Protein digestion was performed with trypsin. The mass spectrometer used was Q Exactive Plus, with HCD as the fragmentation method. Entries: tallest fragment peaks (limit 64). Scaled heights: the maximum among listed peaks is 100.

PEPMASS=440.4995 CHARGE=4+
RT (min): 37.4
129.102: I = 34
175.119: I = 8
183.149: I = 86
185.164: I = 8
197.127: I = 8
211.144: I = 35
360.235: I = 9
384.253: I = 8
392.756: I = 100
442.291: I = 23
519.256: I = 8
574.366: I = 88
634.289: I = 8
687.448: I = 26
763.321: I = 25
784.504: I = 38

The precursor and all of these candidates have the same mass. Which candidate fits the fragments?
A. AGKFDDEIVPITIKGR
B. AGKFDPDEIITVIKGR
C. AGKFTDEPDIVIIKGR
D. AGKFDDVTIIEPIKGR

Choice A (AGKFDDEIVPITIKGR). The number of matched b and y ions is 10 for A, 3 for B, 2 for C and 4 for D.

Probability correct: 99%
Peak identities: 175.119 -> y1; 183.149 -> PI-28 internal; 197.127 -> VP internal; 211.144 -> PI internal; 360.235 -> y3; 392.756 -> y7^2; 442.291 -> y8^2; 519.256 -> b5; 574.366 -> y5; 634.289 -> b6; 687.448 -> y6; 763.321 -> b7; 784.504 -> y7